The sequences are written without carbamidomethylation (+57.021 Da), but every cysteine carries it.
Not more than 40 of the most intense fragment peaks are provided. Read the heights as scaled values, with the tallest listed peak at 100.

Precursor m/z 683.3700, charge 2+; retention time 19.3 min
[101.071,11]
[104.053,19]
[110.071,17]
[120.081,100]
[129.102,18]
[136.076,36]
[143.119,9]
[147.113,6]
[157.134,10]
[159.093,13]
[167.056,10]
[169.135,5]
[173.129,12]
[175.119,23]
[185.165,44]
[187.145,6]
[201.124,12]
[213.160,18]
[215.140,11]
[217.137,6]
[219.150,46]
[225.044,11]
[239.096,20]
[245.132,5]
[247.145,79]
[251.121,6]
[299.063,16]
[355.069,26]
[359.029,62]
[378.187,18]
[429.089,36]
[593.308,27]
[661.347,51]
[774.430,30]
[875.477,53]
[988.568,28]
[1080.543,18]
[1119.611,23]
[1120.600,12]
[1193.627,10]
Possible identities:
1) VFMLTIGNLAMR [99%]
Modifications: none | Theoretical neutral mass: 1364.7308 Da | Intensity explained: 52% | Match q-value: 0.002 | Order not fixed by the main ion series: V1-F2, G7-M11
Ions assigned: y_1 175.119, y_6 661.347, y_7 774.430, y_8 875.477, y_9 988.568, y_10 1119.611, b_2 247.145, b_3 378.187, a_2 219.150, int LT-CO 187.145, int LT 215.140, int ML-CO 217.137, int ML 245.132, immonium M 104.053, immonium F 120.081

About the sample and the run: The study examines diurnal variation of the mouse fecal metaproteome. Feces were collected at several time points of the day (T1–T3) on several days (D1–D3), apparently from several mice, and analysed by shotgun proteomics. Conditions of this sample: organism: Mus musculus; material: feces. Proteins were subjected to digestion with trypsin. The mass spectrometer used for acquisition was Q Exactive.